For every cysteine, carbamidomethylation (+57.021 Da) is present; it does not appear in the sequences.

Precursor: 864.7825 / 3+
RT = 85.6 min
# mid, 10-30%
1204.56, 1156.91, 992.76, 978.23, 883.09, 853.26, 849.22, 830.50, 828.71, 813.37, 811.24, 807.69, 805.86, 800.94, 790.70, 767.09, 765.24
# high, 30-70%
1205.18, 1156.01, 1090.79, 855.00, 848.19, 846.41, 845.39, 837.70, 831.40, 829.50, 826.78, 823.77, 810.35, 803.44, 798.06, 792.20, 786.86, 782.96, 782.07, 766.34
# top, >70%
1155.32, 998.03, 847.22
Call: ALVENADDFSDRPVAPFLVFLEK (confidence 0.90)
PTMs: none; Molecular formula: C120H182N28O36; Monoisotopic mass: 2591.3272 Da; Error: -0.6 ppm; Bond coverage: 7 of 22
Interpreted peaks: 992.76 [y8], 766.34 [y13++], 883.09 [y15++], 998.03 [y17++], 1090.79 [y19++], 1155.32 [y20++], 1204.56 [y21++]

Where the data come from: Peptides were produced with trypsin as the protease. Ions fragmented via CID. Fragment tolerance: 0.5 m/z.